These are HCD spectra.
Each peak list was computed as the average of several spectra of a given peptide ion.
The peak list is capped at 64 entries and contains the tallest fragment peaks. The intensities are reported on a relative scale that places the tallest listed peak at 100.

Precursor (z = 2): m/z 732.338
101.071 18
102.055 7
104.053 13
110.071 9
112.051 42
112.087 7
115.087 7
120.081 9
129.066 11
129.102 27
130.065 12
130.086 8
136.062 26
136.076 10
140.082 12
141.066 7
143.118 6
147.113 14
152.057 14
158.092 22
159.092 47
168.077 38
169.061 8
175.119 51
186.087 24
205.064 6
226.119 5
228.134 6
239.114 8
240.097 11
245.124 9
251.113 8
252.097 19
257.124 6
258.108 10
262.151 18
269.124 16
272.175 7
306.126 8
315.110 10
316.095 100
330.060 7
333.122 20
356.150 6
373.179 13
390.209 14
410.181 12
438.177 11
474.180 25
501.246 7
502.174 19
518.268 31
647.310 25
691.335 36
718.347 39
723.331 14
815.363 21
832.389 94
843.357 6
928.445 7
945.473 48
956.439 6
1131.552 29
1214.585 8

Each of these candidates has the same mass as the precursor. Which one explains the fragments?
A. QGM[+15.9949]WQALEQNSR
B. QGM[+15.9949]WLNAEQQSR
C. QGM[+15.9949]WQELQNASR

Select B (QGM[+15.9949]WLNAEQQSR). For the b and y ions, the match counts are 6 for A, 11 for B and 6 for C.

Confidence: very strong
Fragment annotation: 316.10 = b3-NH3; 832.39 = y7; 175.12 = y1; 945.47 = y8; 159.09 = Imm-W; 718.35 = y6; 168.08 = b2-H2O; 518.27 = y4; 1131.55 = y9; 647.31 = y5; 186.09 = b2; 158.09 = a2; 815.36 = y7-NH3; 333.12 = b3; 502.17 = b4-NH3; 262.15 = y2; 101.07 = a1; 269.12 = b3-CH4SO; 723.33 = p-H2O++; 390.21 = y3; 104.05 = Imm-M; 373.18 = y3-NH3; 240.10 = int(EQ-H2O); 258.11 = int(EQ); 315.11 = b3-H2O; 245.12 = y2-NH3; 169.06 = b2-NH3; 1214.59 = y10-CH4SO; 928.45 = y8-NH3; 102.06 = Imm-E; 501.25 = y4-NH3; 112.09 = Imm-R-NH3; 205.06 = int(GM[+15.9949]); 257.12 = int(QQ); 228.13 = int(LN)